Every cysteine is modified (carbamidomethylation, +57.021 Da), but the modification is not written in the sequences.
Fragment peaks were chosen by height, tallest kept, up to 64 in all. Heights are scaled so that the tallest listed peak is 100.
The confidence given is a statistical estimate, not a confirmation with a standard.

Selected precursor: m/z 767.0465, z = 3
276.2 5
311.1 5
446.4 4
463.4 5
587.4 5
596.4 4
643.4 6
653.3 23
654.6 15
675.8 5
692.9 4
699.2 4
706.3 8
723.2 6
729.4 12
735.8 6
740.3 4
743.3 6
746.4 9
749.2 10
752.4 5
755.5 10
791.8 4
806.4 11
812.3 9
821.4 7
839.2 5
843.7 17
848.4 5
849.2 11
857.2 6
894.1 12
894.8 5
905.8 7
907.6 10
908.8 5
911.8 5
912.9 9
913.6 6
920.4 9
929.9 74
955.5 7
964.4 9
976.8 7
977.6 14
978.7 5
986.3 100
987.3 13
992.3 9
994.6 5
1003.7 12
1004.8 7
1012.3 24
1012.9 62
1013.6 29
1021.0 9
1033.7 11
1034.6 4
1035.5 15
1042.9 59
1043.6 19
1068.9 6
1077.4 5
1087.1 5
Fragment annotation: y2 +EK 276.2, y8 992.3, y15++ 843.7, y16++ +T 894.1, y17++ +A 929.9, y18++ +I 986.3, y19++ +I 1042.9, b13++ 654.6, b19++ 1012.9, y17-H2O++ 920.4, y19-H2O++ 1033.7, b6-H2O 596.4, b7-H2O 653.3, b19-H2O++ 1003.7
Ranked matches:
1) NTIIATGSEPTALPFLPFDEK with a calcium ion in place of two protons (+37.947 Da); the site is not settled (0.30)
2) anything else (0.70)
Precursor neutral mass: 2298.118 Da

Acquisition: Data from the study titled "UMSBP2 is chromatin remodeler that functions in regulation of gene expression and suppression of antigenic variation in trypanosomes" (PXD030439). Origin (species): Trypanosoma brucei. enzyme=trypsin. How were the spectra acquired? On LTQ Orbitrap, using CID. Fragment masses are of low resolution, good to about 0.5 m/z.